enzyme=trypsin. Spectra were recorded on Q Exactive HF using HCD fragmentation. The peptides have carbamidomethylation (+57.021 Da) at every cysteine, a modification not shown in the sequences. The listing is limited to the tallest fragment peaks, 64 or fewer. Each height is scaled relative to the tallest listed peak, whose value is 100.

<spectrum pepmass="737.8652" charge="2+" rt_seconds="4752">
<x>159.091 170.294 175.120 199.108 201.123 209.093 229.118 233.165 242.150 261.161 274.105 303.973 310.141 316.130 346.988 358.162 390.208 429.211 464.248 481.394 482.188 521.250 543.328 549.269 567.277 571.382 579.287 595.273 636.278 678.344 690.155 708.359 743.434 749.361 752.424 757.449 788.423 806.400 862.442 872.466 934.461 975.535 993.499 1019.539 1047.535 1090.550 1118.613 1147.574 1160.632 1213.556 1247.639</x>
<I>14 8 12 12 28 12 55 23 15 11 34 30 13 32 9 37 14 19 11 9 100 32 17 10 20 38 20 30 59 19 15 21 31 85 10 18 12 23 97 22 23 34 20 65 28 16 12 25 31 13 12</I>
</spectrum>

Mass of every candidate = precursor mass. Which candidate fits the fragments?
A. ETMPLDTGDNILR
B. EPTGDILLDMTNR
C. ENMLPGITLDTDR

Selected: B, EPTGDILLDMTNR. Looking at matched b and y ions, we get 2 for A, 9 for B and 1 for C.

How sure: near certain
Labelled peaks:
482.188: b5-18
862.442: y7
749.361: y6
636.278: y5
229.118: int DI
274.105: int TGD
975.535: y8
521.250: y4
595.273: b6-18
201.123: int DI-28
1147.574: y10
708.359: b7-18
1090.550: y9
390.208: y3
310.141: b3-18
175.120: y1
199.108: a2
209.093: b2-18
Likely also present: WELLQQVDTSTR (2+, m/z 738.38): b2 316.130, b3 429.211, y4 464.248, y6 678.344, y7 806.400, y8 934.461, y10 1160.632